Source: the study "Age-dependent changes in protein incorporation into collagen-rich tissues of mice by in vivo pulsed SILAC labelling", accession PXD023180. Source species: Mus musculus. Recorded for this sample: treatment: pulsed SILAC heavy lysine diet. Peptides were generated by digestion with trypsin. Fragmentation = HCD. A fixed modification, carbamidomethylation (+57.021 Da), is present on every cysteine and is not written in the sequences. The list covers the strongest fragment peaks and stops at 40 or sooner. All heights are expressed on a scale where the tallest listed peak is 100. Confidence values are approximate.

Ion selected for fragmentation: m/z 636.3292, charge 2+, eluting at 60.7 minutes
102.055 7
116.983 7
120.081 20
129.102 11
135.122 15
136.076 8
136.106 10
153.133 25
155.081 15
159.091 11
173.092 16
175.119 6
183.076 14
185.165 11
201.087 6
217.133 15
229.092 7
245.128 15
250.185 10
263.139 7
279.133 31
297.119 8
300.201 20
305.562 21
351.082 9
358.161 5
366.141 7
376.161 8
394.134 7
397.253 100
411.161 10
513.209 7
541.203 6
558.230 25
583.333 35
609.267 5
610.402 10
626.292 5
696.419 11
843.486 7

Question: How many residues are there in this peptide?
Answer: 10 residues.

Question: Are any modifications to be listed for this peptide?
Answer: Yes, namely a heavy SILAC label on K10.

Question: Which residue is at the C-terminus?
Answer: Lysine, written K.

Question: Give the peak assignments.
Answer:
153.133: y(1)+
300.201: y(2)+
397.253: y(3)+
583.333: y(4)+
696.419: y(5)+
843.486: y(6)+
201.087: b(2)+
135.122: y(1)-H2O+
136.106: y(1)-NH3+
183.076: b(2)-H2O+
297.119: b(3)-H2O+
411.161: b(4)-H2O+
558.230: b(5)-H2O+
102.055: a(1)+
173.092: a(2)+
217.133: int(PF-CO)
229.092: int(NN)
245.128: int(PF)
376.161: int(NNF)
120.081: imm(F)
159.091: imm(W)

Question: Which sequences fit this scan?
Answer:
- EANNFLWPFK(+6.02) | confident